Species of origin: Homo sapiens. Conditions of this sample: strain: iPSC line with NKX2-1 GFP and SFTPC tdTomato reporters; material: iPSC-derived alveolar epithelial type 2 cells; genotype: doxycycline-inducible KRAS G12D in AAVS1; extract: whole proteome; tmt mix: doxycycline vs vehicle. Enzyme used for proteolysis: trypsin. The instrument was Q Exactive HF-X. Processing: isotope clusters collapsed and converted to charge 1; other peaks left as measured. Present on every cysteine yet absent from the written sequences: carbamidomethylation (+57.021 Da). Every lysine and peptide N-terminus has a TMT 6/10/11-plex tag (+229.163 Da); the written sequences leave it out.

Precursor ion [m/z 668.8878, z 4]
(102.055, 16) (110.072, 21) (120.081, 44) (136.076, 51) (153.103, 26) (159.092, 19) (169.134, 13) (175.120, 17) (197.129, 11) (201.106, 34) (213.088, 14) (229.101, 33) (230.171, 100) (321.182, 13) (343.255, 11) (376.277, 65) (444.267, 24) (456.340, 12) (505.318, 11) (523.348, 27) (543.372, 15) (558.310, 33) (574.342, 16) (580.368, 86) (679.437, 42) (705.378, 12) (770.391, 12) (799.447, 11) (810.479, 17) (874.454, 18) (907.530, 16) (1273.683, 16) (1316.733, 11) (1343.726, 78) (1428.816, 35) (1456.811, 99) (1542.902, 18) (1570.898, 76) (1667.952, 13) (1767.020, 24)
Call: VDNPDSEKLIPVPMVGFK
Confidence: 0.99
Runners-up: none
Modified residues: only the fixed ones
Molecular formula: C114[13C]12H205N24[15N]3O33S
Monoisotopic mass: 2671.5227 Da
Mass error: -0.2 ppm
Intensity explained: 67%
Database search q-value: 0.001
Source protein: Nucleoporin p54 (NUP54, Q7Z3B4)
Position in protein: 314-331
Taxon: Homo sapiens
Measured neutral mass: 2671.522 Da
Residues the ladder does not order: V1-D2, P4-D5, S6-K8, I10-V12
Fragment assignments: 102.055 is imm(E) | 120.081 is imm(F) | 169.134 is PV-CO internal | 197.129 is PV internal | 201.106 is PM-CO internal | 213.088 is PD internal | 229.101 is PM internal | 230.171 is cleaved tag | 376.277 is y1 | 444.267 is b2 | 523.348 is y2 | 558.310 is b3 | 574.342 is SEK internal | 580.368 is y3 | 679.437 is y4 | 770.391 is b5 | 810.479 is y5 | 907.530 is y6 | 1343.726 is b8 | 1428.816 is a9 | 1456.811 is b9